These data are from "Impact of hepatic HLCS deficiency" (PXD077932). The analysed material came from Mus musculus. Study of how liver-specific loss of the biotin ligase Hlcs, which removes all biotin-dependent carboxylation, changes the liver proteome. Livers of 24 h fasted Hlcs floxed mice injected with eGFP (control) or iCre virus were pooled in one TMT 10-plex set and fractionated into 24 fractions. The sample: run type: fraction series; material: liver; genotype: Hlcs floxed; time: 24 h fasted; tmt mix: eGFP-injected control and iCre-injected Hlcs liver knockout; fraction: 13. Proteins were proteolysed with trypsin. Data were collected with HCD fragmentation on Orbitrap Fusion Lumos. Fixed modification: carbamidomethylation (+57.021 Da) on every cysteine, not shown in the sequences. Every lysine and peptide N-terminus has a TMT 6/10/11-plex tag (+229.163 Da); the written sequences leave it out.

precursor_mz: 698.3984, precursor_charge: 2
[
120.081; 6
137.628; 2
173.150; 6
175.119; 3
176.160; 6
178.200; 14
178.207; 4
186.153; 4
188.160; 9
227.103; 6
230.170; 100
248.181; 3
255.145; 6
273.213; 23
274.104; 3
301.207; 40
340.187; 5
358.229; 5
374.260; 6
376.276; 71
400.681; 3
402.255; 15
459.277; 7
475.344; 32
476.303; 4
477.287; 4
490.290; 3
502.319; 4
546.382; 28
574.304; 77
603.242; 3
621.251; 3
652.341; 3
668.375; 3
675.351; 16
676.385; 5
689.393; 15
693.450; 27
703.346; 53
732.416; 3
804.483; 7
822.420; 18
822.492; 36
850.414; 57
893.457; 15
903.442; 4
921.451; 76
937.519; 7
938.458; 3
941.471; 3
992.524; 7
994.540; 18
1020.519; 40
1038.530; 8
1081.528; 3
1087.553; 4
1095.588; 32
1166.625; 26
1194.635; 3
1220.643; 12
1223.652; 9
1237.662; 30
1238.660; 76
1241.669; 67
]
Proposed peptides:
#1 ATGDEFAVK: 99%
PTMs: only the fixed ones | Chemical formula: C57[13C]8H104N12[15N]2O19 | Calculated mass: 1394.7811 Da | Intensity explained: 70% | From protein: Phosphorylase b kinase gamma catalytic chain, liver/testis isoform (Phkg2, Q9DB30) | Position in protein: 45-53 | Protein's organism: Mus musculus | Neutral mass: 1394.782 Da | Order not shown by the fragments: none
Labelled peaks: 120.08: imm(F), 230.17: whole tag, 273.21: a1, 274.10: int TGD, 301.21: b1, 374.26: a2, 376.28: y1, 402.26: b2, 459.28: b3, 475.34: y2, 546.38: y3, 574.30: b4, 675.35: a5, 689.39: precursor-18^2, 693.45: y4, 703.35: b5, 804.48: y5-18, 822.42: a6, 822.49: y5, 850.41: b6, 893.46: a7, 903.44: b7-18, 921.45: b7, 937.52: y6, 992.52: a8, 994.54: y7, 1020.52: b8, 1095.59: y8